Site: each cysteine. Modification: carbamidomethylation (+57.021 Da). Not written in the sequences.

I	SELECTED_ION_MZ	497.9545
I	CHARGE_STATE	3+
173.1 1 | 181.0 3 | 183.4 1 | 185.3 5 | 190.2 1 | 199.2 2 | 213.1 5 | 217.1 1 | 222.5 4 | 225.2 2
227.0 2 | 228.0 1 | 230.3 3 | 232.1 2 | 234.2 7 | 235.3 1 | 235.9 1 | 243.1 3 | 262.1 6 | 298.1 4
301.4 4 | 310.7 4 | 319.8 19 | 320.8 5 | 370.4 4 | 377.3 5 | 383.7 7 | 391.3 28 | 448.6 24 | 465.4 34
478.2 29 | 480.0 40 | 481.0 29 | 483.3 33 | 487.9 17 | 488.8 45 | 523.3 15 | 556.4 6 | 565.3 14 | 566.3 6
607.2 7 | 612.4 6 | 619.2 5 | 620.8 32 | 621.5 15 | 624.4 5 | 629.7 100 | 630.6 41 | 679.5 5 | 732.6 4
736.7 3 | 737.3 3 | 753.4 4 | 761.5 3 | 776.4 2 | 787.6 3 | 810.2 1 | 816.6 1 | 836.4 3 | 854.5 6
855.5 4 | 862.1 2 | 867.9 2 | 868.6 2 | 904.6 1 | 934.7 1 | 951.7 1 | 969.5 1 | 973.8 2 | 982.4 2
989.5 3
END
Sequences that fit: {"TK(+4)EDEK(+4)DDK(+4)PIR(+6)": "99%"}
Mods: a SILAC label on K2, a SILAC label on K6, a SILAC label on K9 and a heavy SILAC label on R12 | Matched intensity: 40% | Protein: 26S proteasome regulatory subunit 7 (PSMC2, P35998) | Position in protein: 12-23 | Organism: Homo sapiens
Peak annotations: 181.0 [y1+], 234.2 [b2+], 319.8 [y5++], 370.4 [b6++], 391.3 [y3+], 478.2 [b4+], 523.3 [y4+], 565.3 [y9++], 607.2 [b5+], 620.8 [y10-H2O++], 629.7 [y10++], 753.4 [y6+], 836.4 [b7-H2O+], 854.5 [b7+], 855.5 [b7+ 13C]

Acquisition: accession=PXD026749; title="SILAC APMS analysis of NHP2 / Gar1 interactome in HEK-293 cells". The sample was taken from Homo sapiens. The protease used was trypsin. The mass spectrometer used for acquisition was LTQ Orbitrap Elite. MS2 resolution: low (0.5 m/z tolerance).